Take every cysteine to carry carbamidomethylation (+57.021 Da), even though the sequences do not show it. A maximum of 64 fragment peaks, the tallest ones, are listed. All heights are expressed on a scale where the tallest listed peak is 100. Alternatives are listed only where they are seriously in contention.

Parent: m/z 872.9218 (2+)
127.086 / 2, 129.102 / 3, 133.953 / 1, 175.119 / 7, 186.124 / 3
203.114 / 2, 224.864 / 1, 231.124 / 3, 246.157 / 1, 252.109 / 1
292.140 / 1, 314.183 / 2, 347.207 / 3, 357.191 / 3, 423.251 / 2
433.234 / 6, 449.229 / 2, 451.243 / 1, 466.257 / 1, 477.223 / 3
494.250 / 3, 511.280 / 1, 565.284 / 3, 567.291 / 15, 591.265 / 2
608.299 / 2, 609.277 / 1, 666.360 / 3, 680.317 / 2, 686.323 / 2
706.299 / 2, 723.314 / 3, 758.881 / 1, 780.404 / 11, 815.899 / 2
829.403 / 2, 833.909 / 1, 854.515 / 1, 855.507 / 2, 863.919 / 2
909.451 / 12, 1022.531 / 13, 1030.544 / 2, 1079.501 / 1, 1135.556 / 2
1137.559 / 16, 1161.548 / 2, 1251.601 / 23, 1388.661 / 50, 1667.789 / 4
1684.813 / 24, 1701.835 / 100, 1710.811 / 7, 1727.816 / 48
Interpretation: (+43.01)-AGGKHNDLENVGYTAR, more likely than not, 80%; alternatively AGGK(+43.01)HNDLENVGYTAR, less likely, 10%
Positional isomers that this scan does not fully resolve.
From protein: Alanine--tRNA ligase (alaS, A0A7H8UDQ4)
Protein positions: 71-86
Measured neutral mass: 1743.829 Da
Ions assigned, assuming the first:
y1+	175.12
internal GK	186.12
y2+	246.16
internal HN	252.11
y3+	347.21
b4+	357.19
a5+	466.26
b5-NH3+	477.22
b5+	494.25
y5+	567.29
b6-NH3+	591.27
b6+	608.30
y6+	666.36
y12-NH3++	686.32
b7-NH3+	706.30
b7+	723.31
y13++	758.88
y7+	780.40
y15++	815.90
p-H2O++	863.92
y8+	909.45
y9+	1022.53
b10+	1079.50
y10+	1137.56
b11-NH3+	1161.55
y11+	1251.60
y12+	1388.66

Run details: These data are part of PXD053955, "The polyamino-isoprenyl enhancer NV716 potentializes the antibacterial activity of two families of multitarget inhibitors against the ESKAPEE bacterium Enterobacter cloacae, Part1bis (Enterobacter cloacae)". In terms of species, the sample is from Enterobacter cloacae. Sample details: strain: ATCC 23355; material: cell lysate; extract: streptavidin enrichment of click-labelled proteins. The peptides come from proteins digested with trypsin. Measured on Q Exactive Plus. Fragment peaks have been charge-reduced to 1+ wherever their charge could be determined.